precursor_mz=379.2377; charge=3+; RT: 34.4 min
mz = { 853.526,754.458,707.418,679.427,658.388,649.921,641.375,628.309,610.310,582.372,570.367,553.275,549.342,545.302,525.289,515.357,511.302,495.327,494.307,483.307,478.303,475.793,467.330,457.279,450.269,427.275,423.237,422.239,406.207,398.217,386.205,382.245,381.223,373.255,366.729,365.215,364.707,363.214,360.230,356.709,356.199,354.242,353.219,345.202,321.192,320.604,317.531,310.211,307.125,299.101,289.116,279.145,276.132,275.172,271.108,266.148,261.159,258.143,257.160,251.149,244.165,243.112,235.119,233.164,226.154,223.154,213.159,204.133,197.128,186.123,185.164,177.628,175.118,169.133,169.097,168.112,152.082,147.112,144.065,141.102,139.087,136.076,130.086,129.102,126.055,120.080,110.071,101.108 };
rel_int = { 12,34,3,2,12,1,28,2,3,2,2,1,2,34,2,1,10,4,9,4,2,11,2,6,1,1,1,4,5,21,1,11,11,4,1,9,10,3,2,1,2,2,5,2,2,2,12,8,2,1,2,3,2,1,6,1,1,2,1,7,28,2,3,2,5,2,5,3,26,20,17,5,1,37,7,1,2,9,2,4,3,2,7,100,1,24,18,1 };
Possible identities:
* GKPVIFLHPK (0.99)
Mods: none
Molecular formula: C56H90N14O11
Monoisotopic mass: 1134.6913 Da
Mass error: -0.1 ppm
Backbone bonds with an ion: 9 of 9
Organism: Homo sapiens
Precursor neutral mass: 1134.691 Da
Stretches of unproven order: none
What each peak is:
ion	m/z
Imm-K	101.108
Imm-H	110.071
Imm-F	120.080
y1-H2O	129.102
y1-NH3	130.086
y1	147.112
b2-H2O	168.112
b2-NH3	169.097
b2	186.123
y2-H2O	226.154
y2	244.165
b3-NH3	266.148
internal PVI	310.211
y8 3+	317.531
y5 2+	321.192
y9 3+	360.230
y3-H2O	363.214
b4-NH3	365.215
y3	381.223
b4	382.245
internal FLH	398.217
internal PVIF	457.279
a5	467.330
y8 2+	475.793
b5-NH3	478.303
y4	494.307
b5	495.327
internal IFLH	511.302
internal PVIFL	570.367
y5	641.375
internal PVIFLH	707.418
y6	754.458
y7	853.526

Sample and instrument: Sample organism: Homo sapiens. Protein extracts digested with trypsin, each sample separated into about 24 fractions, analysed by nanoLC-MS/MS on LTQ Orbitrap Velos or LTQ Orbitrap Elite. Fragmentation mode: HCD.